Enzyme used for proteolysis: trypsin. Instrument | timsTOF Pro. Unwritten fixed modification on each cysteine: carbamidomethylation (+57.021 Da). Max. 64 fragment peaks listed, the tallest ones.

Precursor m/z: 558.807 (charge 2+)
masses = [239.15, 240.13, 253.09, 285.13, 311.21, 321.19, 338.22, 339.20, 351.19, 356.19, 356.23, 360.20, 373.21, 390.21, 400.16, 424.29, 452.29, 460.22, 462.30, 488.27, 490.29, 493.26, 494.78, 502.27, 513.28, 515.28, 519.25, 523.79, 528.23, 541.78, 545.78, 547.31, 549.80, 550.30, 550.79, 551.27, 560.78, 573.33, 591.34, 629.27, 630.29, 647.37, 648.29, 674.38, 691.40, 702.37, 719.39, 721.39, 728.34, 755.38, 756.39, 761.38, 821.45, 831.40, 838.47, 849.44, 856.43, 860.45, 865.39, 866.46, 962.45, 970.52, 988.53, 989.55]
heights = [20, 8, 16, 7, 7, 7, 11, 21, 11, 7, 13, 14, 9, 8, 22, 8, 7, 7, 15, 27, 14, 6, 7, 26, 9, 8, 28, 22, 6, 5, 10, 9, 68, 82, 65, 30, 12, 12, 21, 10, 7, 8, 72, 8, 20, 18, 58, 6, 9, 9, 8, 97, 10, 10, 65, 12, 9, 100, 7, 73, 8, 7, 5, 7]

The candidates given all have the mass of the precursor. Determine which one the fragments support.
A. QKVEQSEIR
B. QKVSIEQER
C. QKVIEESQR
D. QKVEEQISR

It is C, QKVIEESQR.

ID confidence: 99%
Peak assignments:
mz,ion
239.15,b2-H2O
240.13,b2-NH3
338.22,b3-H2O
339.20,b3-NH3
356.23,b3
390.21,y3
452.29,b4-NH3
494.78,y8++
519.25,y4
549.80,parent-H2O++
550.30,parent-H2O++ M+1
630.29,y5-H2O
648.29,y5
761.38,y6
860.45,y7